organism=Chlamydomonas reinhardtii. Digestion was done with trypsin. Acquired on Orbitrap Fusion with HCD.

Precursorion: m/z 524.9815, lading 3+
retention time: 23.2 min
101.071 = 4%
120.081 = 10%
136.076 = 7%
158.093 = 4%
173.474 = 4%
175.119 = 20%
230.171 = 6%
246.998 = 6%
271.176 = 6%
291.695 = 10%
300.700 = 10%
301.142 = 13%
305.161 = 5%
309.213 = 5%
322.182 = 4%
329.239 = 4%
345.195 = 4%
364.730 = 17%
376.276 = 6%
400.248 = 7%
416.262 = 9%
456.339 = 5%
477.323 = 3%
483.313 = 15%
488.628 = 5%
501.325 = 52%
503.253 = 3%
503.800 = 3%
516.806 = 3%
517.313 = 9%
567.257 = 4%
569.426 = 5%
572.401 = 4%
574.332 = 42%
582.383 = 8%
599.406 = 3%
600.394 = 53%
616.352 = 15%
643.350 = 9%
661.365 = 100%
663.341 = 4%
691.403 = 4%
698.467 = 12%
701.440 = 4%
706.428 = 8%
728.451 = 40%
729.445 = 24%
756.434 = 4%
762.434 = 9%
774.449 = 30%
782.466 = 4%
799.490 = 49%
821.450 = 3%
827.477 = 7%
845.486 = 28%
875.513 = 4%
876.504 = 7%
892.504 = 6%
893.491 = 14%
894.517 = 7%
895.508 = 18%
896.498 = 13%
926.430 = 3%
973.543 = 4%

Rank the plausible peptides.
{"[TMT6plex]-VATVQALSGTGALR": "near certain"}

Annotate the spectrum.
ion	m/z
imm(Q)	101.071
y1-NH3	158.093
y1	175.119
intact tag	230.171
y2-NH3	271.176
y7-H2O 2+	322.182
b1	329.239
y4	416.262
b3-H2O	483.313
b3	501.325
y5	517.313
a4	572.401
y6	574.332
b4-H2O	582.383
b4	600.394
y7-H2O	643.350
y7	661.365
b5	728.451
y8-H2O	756.434
y8	774.449
b6-NH3	782.466
b6	799.490
y9-H2O	827.477
y9	845.486
y10	973.543

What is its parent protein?
Aspartate aminotransferase (CHLRE_09g387726v5, A8J129), residues 120 to 133.